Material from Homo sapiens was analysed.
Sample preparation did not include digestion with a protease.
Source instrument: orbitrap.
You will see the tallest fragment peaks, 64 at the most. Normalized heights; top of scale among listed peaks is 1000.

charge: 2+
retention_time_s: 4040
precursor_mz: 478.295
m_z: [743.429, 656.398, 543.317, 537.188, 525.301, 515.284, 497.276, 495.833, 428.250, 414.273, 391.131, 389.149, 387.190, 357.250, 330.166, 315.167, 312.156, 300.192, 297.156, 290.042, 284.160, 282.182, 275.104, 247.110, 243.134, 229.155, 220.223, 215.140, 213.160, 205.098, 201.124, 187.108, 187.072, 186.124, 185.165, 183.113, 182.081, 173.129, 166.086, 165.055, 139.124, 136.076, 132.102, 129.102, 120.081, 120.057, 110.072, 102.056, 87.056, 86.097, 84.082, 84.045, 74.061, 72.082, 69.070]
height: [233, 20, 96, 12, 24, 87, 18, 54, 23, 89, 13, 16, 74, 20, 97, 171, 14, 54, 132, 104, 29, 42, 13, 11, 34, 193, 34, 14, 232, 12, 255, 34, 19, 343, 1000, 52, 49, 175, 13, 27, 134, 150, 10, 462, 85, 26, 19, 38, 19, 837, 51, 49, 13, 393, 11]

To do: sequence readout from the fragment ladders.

A neutral mass of 954.575 Da follows from the precursor at m/z 478.295 with charge 2+.

The y series goes from the C-terminus, and its starting value is water plus a proton (19.018):
y1 132.102: +113.084 = L/I
y2 229.155: +97.053 = P
y3 357.250: +128.095 = K
y4 414.273: +57.023 = G
y5 543.317: +129.044 = E
y6 656.398: +113.081 = L/I
y7 743.429: +87.031 = S
Mass difference, last y ion to MH+: 212.15 = a gap that may be L/I + V (this step gives no order)

The b ladder begins at 1.007 (a proton) and is read from the N-terminus:
b2 213.160: +212.153 = a gap that may be L/I + V (this step gives no order)
b3 300.192: +87.032 = S

Partial sequence: [gap 212.153]SLEGKPL. Mass does not tell L from I, so L stands for either.

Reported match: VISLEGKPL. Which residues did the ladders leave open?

VI weighs 212.152, for the gap of 212.153.
The whole peptide comes to 954.575 Da, against 954.575 measured.

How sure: confident, 99%
Annotated peaks:
mz,ion
132.10,y1
229.16,y2
357.25,y3
414.27,y4
543.32,y5
656.40,y6
743.43,y7
213.16,b2
300.19,b3
525.30,y5-H2O
282.18,b3-H2O
185.17,a2
173.13,int. IS-CO
183.11,int. IS-H2O
186.12,int. GK
187.07,int. EG
201.12,int. IS
215.14,int. LE-CO
243.13,int. LE
297.16,int. EGK-H2O
312.16,int. SLE-H2O
315.17,int. EGK
330.17,int. SLE
387.19,int. SLEG
428.25,int. LEGK
72.08,imm. V
84.05,imm. E-H2O
84.08,imm. K-NH3
86.10,imm. L/I
102.06,imm. E